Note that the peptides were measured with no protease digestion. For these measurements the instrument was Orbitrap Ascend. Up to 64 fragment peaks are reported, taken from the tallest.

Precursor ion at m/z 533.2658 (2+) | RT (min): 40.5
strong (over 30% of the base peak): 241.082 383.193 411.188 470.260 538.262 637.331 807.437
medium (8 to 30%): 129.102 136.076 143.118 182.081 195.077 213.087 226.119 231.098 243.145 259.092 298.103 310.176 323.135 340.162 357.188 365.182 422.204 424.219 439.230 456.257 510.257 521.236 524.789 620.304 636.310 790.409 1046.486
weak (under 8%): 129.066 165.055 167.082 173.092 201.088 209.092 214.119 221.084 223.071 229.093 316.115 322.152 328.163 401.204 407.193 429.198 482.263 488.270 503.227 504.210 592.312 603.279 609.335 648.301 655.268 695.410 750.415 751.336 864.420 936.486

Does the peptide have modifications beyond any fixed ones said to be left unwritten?
No, none.

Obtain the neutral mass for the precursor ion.
1064.517 Da, the result of (m/z minus 1.00728) times 2.

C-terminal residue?
Residue: tyrosine (Y).

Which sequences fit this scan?
EEGLVNNKY
Probability correct: 99%

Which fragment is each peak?
  182.081 y1 +Y
  310.176 y2 +K
  424.219 y3 +N
  538.262 y4 +N
  637.331 y5 +V
  750.415 y6 +L
  807.437 y7 +G
  936.486 y8 +E
  259.092 b2 +EE
  316.115 b3 +G
  429.198 b4 +L
  407.193 y3-NH3
  521.236 y4-NH3
  620.304 y5-NH3
  790.409 y7-NH3
  241.082 b2-H2O
  298.103 b3-H2O
  411.188 b4-H2O
  510.257 b5-H2O
  231.098 a2
  401.204 a4
  214.119 VN internal
  229.093 NN internal
  243.145 NK internal
  328.163 VNN internal
  357.188 NNK internal
  456.257 VNNK internal
  136.076 imm. Y

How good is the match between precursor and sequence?
That is an error of +3.0 ppm, since the calculated m/z is 533.2642.